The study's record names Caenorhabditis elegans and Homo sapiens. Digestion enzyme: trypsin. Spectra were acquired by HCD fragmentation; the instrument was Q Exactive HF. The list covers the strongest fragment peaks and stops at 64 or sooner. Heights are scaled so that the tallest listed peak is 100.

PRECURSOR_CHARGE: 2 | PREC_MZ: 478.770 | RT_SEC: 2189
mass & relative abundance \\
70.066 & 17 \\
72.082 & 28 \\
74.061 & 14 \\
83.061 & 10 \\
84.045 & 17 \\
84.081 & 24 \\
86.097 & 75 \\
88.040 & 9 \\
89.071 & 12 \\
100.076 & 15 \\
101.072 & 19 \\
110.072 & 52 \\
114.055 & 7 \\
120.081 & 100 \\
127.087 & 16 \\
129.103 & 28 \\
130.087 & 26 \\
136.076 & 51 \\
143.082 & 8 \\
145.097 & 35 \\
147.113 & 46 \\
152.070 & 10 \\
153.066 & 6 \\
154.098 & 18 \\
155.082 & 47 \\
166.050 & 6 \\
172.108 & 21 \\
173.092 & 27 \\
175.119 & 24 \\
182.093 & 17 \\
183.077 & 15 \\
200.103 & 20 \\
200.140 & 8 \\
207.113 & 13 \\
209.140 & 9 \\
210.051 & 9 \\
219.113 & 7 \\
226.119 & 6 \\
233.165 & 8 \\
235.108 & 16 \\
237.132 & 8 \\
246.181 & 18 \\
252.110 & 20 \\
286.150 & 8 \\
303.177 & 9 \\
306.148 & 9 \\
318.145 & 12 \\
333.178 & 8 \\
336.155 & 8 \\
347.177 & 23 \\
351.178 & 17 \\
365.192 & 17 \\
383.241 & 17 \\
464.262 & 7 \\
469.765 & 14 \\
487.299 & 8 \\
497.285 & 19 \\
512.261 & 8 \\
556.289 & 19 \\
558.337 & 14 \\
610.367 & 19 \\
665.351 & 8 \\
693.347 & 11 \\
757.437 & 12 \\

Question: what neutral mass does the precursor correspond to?
The calculation (m/z − 1.00728) × 2 returns 955.525 Da.

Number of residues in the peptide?
A total of 8 residues.

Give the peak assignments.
{"147.113": "y1 +K", "246.181": "y2 +V", "383.241": "y3 +H", "497.285": "y4 +N", "610.367": "y5 +L", "757.437": "y6 +F", "200.103": "b2 +QA", "129.103": "y1-H2O", "130.087": "y1-NH3", "182.093": "b2-H2O", "183.077": "b2-NH3", "556.289": "b5-H2O", "693.347": "b6-H2O", "101.072": "a1", "172.108": "a2", "469.765": "prec-H2O++", "219.113": "internal-AF", "252.110": "internal-NH", "351.178": "internal-NHV", "365.192": "internal-LNH", "464.262": "internal-LNHV", "512.261": "internal-FLNH", "72.082": "imm V", "84.045": "imm Q-NH3", "84.081": "imm K-NH3", "86.097": "imm L/I", "110.072": "imm H", "120.081": "imm F"}

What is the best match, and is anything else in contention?
QAFLNHVK
Confidence in the match: 0.99

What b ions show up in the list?
b2.

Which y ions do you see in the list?
y1, y2, y3, y4, y5 and y6.

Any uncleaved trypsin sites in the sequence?
Missed sites: 0.

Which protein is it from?
Large ribosomal subunit protein uL22 (rpl-17, Q9BL19, Caenorhabditis elegans), residues 47 to 54.